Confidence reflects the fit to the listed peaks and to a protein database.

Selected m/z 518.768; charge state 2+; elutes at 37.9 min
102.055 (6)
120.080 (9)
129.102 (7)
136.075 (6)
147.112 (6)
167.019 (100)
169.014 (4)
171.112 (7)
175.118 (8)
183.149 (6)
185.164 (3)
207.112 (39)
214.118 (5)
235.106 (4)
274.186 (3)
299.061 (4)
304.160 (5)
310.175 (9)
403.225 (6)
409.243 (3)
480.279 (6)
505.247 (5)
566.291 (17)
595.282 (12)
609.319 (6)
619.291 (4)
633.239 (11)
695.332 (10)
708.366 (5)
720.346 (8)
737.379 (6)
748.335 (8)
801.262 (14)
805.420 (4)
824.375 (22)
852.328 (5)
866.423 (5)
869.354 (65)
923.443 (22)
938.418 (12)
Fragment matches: {"147.112": "y1 +K", "310.175": "y2 +Y", "409.243": "y3 +V", "480.279": "y4 +A", "609.319": "y5 +E", "737.379": "y6 +Q", "866.423": "y7 +E", "923.443": "y8 +G", "171.112": "b2 +LG", "129.102": "y1-H2O", "102.055": "immonium E", "136.075": "immonium Y"}
Top hit: LGEQEAVYK
Probability: 99%
PTMs: none | Formula: C46H73N11O16 | Explained intensity: 18% | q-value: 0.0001 | Species: Vibrio cholerae | Neutral mass: 1035.521 Da

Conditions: Sample from Vibrio cholerae O1 biovar El Tor str. N16961. Digest: trypsin. Instrument: Q Exactive Plus, HCD.